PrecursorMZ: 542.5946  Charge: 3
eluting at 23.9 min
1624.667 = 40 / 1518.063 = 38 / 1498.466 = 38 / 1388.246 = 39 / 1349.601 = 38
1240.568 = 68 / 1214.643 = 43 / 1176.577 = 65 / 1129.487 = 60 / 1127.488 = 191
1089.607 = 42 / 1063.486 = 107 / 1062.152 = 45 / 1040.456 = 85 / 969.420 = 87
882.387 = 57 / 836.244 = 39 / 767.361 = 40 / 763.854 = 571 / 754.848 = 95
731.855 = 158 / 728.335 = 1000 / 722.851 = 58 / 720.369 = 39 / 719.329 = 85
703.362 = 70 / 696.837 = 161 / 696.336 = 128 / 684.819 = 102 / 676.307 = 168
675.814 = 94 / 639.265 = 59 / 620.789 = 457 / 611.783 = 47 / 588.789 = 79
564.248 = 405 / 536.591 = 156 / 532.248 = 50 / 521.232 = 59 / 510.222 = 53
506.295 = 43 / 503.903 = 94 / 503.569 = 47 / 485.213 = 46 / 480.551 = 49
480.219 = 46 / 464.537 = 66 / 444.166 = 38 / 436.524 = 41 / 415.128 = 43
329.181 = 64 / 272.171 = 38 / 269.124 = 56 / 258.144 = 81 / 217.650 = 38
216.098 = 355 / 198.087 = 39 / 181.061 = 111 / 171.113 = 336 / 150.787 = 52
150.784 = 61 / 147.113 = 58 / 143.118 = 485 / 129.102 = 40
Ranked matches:
- VASQLSASDKESM(ox)EK | 99%
Chemical formula: C65H112N18O28S; Calculated monoisotopic mass: 1624.7614 Da; Error: +0.3 ppm; Intensity explained: 81%; Backbone bonds with an ion: 13 of 14; Neutral mass: 1624.762 Da; Residues whose order the peaks leave open: S12-M13
Marked peaks: 129.10 -> y1-H2O, 143.12 -> a2, 147.11 -> y1, 171.11 -> b2, 198.09 -> internal-SQ-H2O, 216.10 -> internal-SQ, 258.14 -> b3, 329.18 -> internal-SQL, 485.21 -> y8^2, 510.22 -> y4, 532.25 -> y10-CH4SO^2, 536.59 -> prec-H2O^3, 564.25 -> y10^2, 588.79 -> y11-CH4SO^2, 611.78 -> y11-H2O^2, 620.79 -> y11^2, 639.27 -> y5, 675.81 -> b13^2, 676.31 -> y12-NH3^2, 684.82 -> y12^2, 696.34 -> y13-CH4SO^2, 696.84 -> y13-CH4SO^2 13C, 703.36 -> y6-CH4SO, 719.33 -> y13-H2O^2, 728.34 -> y13^2, 731.86 -> y14-CH4SO^2, 754.85 -> y14-H2O^2, 763.85 -> y14^2, 767.36 -> y6, 882.39 -> y7, 969.42 -> y8, 1040.46 -> y9, 1063.49 -> y10-CH4SO, 1127.49 -> y10, 1176.58 -> y11-CH4SO, 1240.57 -> y11

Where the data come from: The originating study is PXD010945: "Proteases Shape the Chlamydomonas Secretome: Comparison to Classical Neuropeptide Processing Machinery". Sampled organism(s): Chlamydomonas reinhardtii. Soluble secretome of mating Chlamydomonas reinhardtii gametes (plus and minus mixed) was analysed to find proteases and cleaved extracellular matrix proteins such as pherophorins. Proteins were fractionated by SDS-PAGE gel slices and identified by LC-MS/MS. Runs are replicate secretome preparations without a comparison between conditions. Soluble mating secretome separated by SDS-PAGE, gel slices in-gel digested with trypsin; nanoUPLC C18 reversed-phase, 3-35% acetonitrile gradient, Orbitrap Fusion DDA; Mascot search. The sample: material: soluble secretome of mating gametes; extract: SDS-PAGE gel slice, tryptic digest. Proteolysis: trypsin. The mass spectrometer was Orbitrap Fusion.